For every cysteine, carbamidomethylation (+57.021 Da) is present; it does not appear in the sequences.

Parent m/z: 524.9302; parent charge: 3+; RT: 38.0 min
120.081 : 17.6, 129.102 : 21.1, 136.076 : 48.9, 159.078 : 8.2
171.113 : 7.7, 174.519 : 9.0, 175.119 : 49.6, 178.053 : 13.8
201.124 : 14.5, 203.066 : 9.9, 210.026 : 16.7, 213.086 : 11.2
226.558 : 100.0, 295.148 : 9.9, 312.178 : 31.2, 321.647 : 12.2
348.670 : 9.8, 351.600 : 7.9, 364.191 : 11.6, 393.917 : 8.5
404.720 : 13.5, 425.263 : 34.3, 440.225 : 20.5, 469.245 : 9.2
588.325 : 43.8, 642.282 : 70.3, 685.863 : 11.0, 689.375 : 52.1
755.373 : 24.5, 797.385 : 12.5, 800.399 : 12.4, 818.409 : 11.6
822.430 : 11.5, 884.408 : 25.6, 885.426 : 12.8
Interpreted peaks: 175.12 y1 +R | 312.18 y2 +H | 425.26 y3 +I | 588.33 y4 +Y | 689.38 y5 +T | 818.41 y6 +E | 685.86 y11^2+ | 203.07 b2 +SD | 642.28 b6 | 321.65 b6^2+ | 755.37 b7 +I | 884.41 b8 +E | 295.15 y2-NH3 | 800.40 y6-H2O | 213.09 int. PD | 440.23 int. DARP | 136.08 Imm-Y
Candidate peptides:
* SDARPDIETYIHR - firm
Modifications: none
Elemental formula: C67H105N21O23
Calculated mass: 1571.7692 Da
Intensity explained: 61%
Backbone bonds with an ion: 8 of 12
Protein match: RNA helicase (FOMPIDRAFT_1029640, S8E9E5)
Residues: 430-442
Measured neutral mass: 1571.769 Da

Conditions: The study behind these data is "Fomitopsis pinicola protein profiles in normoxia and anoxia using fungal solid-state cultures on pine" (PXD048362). Sample origin: Fomitopsis pinicola. Enzyme: trypsin. Spectra from Orbitrap Exploris 480.